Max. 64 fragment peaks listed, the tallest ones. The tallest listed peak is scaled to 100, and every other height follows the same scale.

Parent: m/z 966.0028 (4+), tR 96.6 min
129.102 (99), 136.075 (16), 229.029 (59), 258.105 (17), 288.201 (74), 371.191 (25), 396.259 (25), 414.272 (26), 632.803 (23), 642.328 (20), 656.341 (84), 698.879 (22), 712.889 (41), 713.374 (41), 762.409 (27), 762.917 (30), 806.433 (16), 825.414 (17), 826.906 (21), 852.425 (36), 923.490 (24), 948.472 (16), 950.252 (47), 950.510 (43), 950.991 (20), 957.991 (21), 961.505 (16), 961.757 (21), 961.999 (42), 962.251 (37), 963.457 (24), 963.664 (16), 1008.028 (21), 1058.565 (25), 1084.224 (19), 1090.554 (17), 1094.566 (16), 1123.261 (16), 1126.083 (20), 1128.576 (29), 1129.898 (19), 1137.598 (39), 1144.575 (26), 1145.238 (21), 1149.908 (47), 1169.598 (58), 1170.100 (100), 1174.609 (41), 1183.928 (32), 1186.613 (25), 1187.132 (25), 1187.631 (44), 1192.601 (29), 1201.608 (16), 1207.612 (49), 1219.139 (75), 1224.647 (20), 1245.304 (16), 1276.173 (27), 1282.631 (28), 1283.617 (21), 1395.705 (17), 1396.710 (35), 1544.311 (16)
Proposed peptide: KLATPTYGDLNHLVSATM(+15.99)SGVTTSLRFPGQLNADLR
Probability: 90%
Next best: none
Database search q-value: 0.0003
Source protein: Tubulin beta-3 chain (TUBB3, Q13509)
Location: 216-251
Protein's organism: Homo sapiens
Order not fixed by the main ion series: K1-T4, P5-N11, T17-N32, A33-D34, L35-R36
Annotation:
mz,ion
1170.100,y22(2+) isotope
656.341,b12(2+)
1219.139,y23(2+)
288.201,y2
1169.598,y22(2+)
1149.908,y32(3+)
1187.631,y23-CH4SO(2+) isotope
712.889,b13(2+)
1174.609,b11
1137.598,y22-CH4SO(2+)
762.917,b14(2+) isotope
1128.576,b22-H2O(2+)
762.409,b14(2+)
414.272,b4
371.191,internal ATPT
1187.132,y23-CH4SO(2+)
1058.565,y20-CH4SO(2+)
396.259,b4-H2O
961.757,precursor-NH3(4+)
957.991,y18-NH3(2+)
1126.083,y21(2+)
1129.898,b32(3+)
1090.554,y20(2+)
961.505,precursor-H2O(4+)
136.075,immonium Y

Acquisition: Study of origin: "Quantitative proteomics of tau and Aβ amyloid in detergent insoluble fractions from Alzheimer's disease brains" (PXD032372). Sample origin: Homo sapiens. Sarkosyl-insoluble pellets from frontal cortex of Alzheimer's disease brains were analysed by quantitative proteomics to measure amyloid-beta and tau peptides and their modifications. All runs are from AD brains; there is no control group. Sample details: material: frontal cortex; clinical group: Alzheimer's disease. The proteins were cleaved with Lys-N. Instrument used: Orbitrap Eclipse. Fragmentation used: HCD.